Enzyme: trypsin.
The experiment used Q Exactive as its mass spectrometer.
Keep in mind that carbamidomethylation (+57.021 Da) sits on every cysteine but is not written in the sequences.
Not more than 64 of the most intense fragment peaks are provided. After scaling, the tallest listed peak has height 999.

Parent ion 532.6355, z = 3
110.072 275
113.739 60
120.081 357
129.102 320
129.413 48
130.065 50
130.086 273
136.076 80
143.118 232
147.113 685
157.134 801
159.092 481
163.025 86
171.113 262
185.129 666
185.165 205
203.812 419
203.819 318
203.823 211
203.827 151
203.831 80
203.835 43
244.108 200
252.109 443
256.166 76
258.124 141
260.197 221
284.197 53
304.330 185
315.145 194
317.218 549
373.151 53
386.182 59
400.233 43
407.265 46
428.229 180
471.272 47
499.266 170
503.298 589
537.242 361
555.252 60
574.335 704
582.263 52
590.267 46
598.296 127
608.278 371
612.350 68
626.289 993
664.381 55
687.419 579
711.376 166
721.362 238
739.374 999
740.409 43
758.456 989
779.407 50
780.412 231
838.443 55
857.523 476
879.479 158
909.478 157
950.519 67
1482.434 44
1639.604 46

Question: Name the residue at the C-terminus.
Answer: Lysine (K)

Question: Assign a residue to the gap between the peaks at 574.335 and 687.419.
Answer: The observed gap, 113.084, agrees with the residue mass of leucine or isoleucine (L/I), 113.084.

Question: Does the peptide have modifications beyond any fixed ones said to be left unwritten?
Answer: No, none.

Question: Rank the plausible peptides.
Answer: HNTTTALVALAWGIK
ID confidence: near certain, 99%

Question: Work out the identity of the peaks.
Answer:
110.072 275 imm(H)
113.739 60 unknown
120.081 357 unknown
129.102 320 y(1)-H2O
129.413 48 unknown
130.065 50 unknown
130.086 273 y(1)-NH3
136.076 80 unknown
143.118 232 internal VA-CO
147.113 685 y(1)
157.134 801 internal AL-CO
159.092 481 imm(W)
163.025 86 unknown
171.113 262 internal VA
185.129 666 internal AL
185.165 205 unknown
203.812 419 unknown
203.819 318 unknown
203.823 211 unknown
203.827 151 unknown
203.831 80 unknown
203.835 43 unknown
244.108 200 internal WG
252.109 443 b(2)
256.166 76 internal ALA
258.124 141 internal AW
260.197 221 y(2)
284.197 53 internal ALV
304.330 185 unknown
315.145 194 internal AWG
317.218 549 y(3)
373.151 53 unknown
386.182 59 unknown
400.233 43 unknown
407.265 46 unknown
428.229 180 internal LAWG
471.272 47 unknown
499.266 170 unknown
503.298 589 y(4)
537.242 361 b(5)-H2O
555.252 60 b(5)
574.335 704 y(5)
582.263 52 unknown
590.267 46 unknown
598.296 127 a(6)
608.278 371 b(6)-H2O
612.350 68 unknown
626.289 993 b(6)
664.381 55 y(13)-NH3++
687.419 579 y(6)
711.376 166 a(7)
721.362 238 b(7)-H2O
739.374 999 b(7)
740.409 43 unknown
758.456 989 y(7)
779.407 50 unknown
780.412 231 unknown
838.443 55 b(8)
857.523 476 y(8)
879.479 158 unknown
909.478 157 b(9)
950.519 67 unknown
1482.434 44 unknown
1639.604 46 unknown

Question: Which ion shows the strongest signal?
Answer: m/z 739.374: b(7), the first 7 residues (HNTTTAL), charge 1+.

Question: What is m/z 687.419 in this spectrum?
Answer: m/z 687.419 is identified as y(6), representing the last 6 residues (LAWGIK), charge 1+.